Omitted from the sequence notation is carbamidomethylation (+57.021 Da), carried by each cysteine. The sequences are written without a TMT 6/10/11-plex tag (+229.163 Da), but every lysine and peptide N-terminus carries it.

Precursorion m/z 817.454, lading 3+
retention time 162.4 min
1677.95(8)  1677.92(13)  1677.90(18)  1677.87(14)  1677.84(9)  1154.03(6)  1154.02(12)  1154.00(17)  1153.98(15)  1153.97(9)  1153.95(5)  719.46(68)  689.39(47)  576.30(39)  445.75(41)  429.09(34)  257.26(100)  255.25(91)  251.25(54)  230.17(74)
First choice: CSVLPLSQNQEFVPFVK
ID confidence: 60%
Precursor neutral mass: 2449.340 Da
Assigned peaks: 719.46 y4, 576.30 b3, 689.39 b4, 230.17 intact tag

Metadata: Taxonomy: Cyprinodon variegatus. The study asks how the synthetic estrogen ethinyl estradiol changes the liver proteome of adult male sheepshead minnow. Fish were exposed to 100 ng/L ethinyl estradiol or a DMSO solvent control for 7 days. Five pools per treatment, each of three fish, were labelled in one TMT10-plex set and split into 8 fractions. Recorded for this sample: run type: fraction series; material: liver; sex: male; TMT mix: 5 ethinyl estradiol 100 ng/L pools and 5 solvent control (DMSO) pools; time: 7 days exposure. Proteolysis: trypsin. These spectra were measured on LTQ Orbitrap Elite.